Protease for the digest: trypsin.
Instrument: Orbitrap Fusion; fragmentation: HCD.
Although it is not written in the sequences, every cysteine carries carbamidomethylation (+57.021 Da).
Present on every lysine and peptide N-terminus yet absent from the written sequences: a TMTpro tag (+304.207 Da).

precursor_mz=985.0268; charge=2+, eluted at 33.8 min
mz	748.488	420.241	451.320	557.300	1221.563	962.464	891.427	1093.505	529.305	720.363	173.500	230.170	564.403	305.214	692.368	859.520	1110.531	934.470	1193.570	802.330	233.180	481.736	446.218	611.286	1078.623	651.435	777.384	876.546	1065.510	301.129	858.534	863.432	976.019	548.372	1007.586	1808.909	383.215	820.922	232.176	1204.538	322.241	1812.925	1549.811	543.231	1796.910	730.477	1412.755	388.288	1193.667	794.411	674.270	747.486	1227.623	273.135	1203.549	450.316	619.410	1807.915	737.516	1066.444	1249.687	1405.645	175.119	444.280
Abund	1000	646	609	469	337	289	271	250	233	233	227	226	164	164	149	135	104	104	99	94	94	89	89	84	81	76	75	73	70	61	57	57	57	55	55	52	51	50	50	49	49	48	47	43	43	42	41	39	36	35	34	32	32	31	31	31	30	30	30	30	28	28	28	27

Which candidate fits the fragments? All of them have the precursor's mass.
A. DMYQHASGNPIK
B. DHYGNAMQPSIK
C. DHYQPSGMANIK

B, DHYGNAMQPSIK. Matched fragment ions of the b and y series: 5 for A, 21 for B and 9 for C.

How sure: 99%
Identified fragments: y1 = 451.320 | y2 = 564.403 | y3 = 651.435 | y4 = 748.488 | y5 = 876.546 | y6 = 1007.586 | y7 = 1078.623 | y9 = 1249.687 | y10 = 1412.755 | y11 = 1549.811 | b1 = 420.241 | b2 = 557.300 | b3 = 720.363 | b4 = 777.384 | b5 = 891.427 | b6 = 962.464 | b6++ = 481.736 | b7 = 1093.505 | b8 = 1221.563 | b8++ = 611.286 | b10 = 1405.645 | y4-H2O = 730.477 | y5-H2O = 858.534 | y5-NH3 = 859.520 | b8-H2O = 1203.549 | b8-NH3 = 1204.538 | a2 = 529.305 | a3 = 692.368 | a5 = 863.432 | a6 = 934.470 | a7 = 1065.510 | a8 = 1193.570 | precursor-H2O++ = 976.019 | int HY-CO = 273.135 | int HY = 301.129 | intact tag = 305.214